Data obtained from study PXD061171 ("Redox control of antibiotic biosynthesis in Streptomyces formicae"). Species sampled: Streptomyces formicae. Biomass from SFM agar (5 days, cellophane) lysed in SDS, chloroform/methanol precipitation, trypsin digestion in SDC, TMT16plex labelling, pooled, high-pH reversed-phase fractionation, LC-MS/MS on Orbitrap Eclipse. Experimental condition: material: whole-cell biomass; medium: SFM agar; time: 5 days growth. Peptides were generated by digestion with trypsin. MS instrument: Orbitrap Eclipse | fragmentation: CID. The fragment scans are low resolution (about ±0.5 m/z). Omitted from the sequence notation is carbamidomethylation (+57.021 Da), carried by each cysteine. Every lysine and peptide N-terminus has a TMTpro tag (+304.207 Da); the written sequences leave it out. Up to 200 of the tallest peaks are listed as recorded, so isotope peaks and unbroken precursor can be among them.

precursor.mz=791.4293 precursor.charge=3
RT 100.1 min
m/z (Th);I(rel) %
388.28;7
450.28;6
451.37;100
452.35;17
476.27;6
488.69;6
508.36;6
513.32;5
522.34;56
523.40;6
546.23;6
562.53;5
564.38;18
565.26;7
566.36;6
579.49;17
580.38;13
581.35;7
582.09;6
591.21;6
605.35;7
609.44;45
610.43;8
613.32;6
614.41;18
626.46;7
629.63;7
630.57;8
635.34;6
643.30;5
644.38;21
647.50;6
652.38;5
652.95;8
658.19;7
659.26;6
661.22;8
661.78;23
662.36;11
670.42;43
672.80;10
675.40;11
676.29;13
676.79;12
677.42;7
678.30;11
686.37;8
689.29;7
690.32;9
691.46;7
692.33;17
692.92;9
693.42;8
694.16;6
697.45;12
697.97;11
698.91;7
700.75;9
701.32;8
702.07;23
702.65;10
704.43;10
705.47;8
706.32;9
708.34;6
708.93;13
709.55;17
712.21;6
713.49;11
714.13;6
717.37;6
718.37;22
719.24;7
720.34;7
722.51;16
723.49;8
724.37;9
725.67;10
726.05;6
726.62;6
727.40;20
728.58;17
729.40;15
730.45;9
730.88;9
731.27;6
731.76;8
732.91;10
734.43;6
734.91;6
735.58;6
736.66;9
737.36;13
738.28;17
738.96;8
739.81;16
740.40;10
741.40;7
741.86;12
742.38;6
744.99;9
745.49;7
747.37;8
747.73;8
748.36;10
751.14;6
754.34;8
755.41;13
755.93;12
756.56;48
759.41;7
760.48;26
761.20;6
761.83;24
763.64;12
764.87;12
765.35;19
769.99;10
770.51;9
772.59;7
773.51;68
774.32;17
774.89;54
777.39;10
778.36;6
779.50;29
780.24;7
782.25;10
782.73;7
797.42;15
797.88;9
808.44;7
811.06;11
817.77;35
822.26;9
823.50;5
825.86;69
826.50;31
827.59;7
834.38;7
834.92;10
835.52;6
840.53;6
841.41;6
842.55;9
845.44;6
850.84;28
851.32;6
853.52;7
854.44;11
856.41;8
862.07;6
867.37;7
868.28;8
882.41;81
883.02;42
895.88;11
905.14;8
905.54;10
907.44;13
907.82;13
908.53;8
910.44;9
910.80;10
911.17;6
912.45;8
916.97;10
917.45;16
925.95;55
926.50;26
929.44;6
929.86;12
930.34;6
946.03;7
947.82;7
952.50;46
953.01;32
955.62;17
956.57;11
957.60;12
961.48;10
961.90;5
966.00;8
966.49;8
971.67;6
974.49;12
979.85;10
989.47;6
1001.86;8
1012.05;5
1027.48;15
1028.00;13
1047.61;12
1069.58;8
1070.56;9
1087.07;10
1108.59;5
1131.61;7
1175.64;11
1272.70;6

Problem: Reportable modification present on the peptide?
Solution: No, none to report.

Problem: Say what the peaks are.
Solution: 451.37: y1, 522.34: y2, 609.44: y3, 722.51: y4, 779.50: y5, 905.54: b5, 1047.61: b7, 1175.64: b8, 697.45: b10(2+), 797.42: b12(2+), 825.86: b13(2+), 882.41: b14(2+), 925.95: b15(2+), 952.50: b16-H2O(2+), 452.35: y1 isotope, 523.40: y2 isotope, 610.43: y3 isotope, 723.49: y4 isotope

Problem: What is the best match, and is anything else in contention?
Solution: EGWDIAAQFAEAGLSAK 99%

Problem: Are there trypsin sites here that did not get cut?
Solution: No missed cleavages.

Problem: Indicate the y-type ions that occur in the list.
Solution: y1, y2, y3, y4 and y5.